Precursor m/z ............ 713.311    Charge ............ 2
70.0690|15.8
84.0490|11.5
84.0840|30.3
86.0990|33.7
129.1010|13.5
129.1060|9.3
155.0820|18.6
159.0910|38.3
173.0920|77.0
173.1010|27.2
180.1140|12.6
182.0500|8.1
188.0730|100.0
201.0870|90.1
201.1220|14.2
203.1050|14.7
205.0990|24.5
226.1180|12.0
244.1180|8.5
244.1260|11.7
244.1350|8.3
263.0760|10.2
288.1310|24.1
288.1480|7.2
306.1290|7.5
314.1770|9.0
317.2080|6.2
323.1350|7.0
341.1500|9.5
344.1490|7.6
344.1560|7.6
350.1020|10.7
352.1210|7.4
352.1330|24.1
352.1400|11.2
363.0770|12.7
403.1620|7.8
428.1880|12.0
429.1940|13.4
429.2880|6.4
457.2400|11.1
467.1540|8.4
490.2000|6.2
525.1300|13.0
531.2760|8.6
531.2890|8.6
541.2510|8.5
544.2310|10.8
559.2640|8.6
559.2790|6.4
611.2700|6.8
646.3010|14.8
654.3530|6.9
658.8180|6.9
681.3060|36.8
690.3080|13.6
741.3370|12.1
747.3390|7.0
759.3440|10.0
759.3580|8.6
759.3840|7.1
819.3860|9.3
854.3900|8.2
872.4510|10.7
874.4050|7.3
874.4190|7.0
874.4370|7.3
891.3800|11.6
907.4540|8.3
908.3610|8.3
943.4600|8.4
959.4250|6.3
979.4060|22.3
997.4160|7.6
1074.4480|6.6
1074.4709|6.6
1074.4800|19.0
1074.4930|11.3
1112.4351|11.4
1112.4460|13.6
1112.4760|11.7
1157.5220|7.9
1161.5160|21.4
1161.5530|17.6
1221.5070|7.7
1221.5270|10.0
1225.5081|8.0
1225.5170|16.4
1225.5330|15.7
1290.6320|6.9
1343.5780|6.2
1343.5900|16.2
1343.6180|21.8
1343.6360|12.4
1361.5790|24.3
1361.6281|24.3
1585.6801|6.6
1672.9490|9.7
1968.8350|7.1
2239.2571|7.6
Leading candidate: AELDDKSISDM[Oxidation]W
How sure: 0.99
Formula: C60H92N14O24S | Explained intensity: 33% | Cleavages seen: 9 of 11 | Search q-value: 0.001 | From protein: Nuclear pore complex protein Nup93 (NUP93, Q8N1F7) | Taxon: Homo sapiens | Measured neutral mass: 1424.607 Da | Order not shown by the fragments: A1-E2, K6-S7
Matched peaks: 201.0870 -> b2, 173.0920 -> a2, 159.0910 -> W immonium, 86.0990 -> L/I immonium, 205.0990 -> y1, 352.1330 -> y2, 979.4060 -> y8-H2O, 1225.5330 -> y10, 1112.4460 -> y9, 690.3080 -> y6-CH4SO, 429.1940 -> b4, 741.3370 -> b7-H2O, 1074.4930 -> b10, 544.2310 -> b5, 350.1020 -> internal-SDM[Oxidation], 872.4510 -> b8, 1221.5270 -> b11, 314.1770 -> b3, 759.3580 -> b7, 467.1540 -> y3, 403.1620 -> y3-CH4SO, 997.4160 -> y8, 611.2700 -> b11++

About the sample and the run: The sample analysed here came from Homo sapiens. Conditions of this sample: strain: LCL 721.220; material: B-lymphoblast cell line; genotype: HLA-B*44:02 with tapasin; extract: MHC class I immunoaffinity purified peptides, acid eluted; fraction: 3. No digest: the peptides were measured without adding a protease. Instrument | TripleTOF 5600.